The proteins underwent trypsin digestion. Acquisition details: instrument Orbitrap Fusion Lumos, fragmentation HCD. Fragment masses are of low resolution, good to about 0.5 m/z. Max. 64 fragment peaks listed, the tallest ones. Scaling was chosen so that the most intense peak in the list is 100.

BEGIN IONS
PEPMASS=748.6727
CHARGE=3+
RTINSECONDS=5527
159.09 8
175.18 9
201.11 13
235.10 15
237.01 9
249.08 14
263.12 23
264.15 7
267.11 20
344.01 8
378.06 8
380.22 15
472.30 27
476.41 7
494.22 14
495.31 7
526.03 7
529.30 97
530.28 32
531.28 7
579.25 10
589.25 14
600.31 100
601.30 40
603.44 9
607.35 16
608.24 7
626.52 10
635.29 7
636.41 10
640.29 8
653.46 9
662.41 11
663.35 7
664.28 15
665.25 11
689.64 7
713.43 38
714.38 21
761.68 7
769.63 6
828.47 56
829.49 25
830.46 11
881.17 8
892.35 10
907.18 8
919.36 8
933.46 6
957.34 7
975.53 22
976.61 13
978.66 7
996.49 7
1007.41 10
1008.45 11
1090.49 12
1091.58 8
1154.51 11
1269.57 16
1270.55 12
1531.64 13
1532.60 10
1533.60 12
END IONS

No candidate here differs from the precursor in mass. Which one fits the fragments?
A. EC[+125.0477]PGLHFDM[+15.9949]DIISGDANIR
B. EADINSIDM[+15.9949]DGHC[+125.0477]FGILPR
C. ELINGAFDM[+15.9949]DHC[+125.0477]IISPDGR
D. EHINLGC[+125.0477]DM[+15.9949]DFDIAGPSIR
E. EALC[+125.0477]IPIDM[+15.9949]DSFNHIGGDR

Best fit: D
Per candidate, the matched b and y ions number 4 for A, 2 for B, 3 for C, 21 for D and 2 for E.

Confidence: firm
Marked peaks:
m/z 175.18: y1+
m/z 472.30: y4+
m/z 529.30: y5+
m/z 600.31: y6+
m/z 713.43: y7+
m/z 828.47: y8+
m/z 975.53: y9+
m/z 1090.49: y10+
m/z 267.11: b2+
m/z 380.22: b3+
m/z 494.22: b4+
m/z 607.35: b5+
m/z 664.28: b6+
m/z 892.35: b7+
m/z 1007.41: b8+
m/z 1154.51: b9+
m/z 1269.57: b10+
m/z 635.29: b10++
m/z 1531.64: b12+
m/z 249.08: b2-H2O+
m/z 589.25: b5-H2O+
m/z 530.28: y5+ 13C
m/z 601.30: y6+ 13C
m/z 608.24: b5+ 13C
m/z 714.38: y7+ 13C
m/z 829.49: y8+ 13C
m/z 976.61: y9+ 13C
m/z 1091.58: y10+ 13C
m/z 1270.55: b10+ 13C
m/z 1532.60: b12+ 13C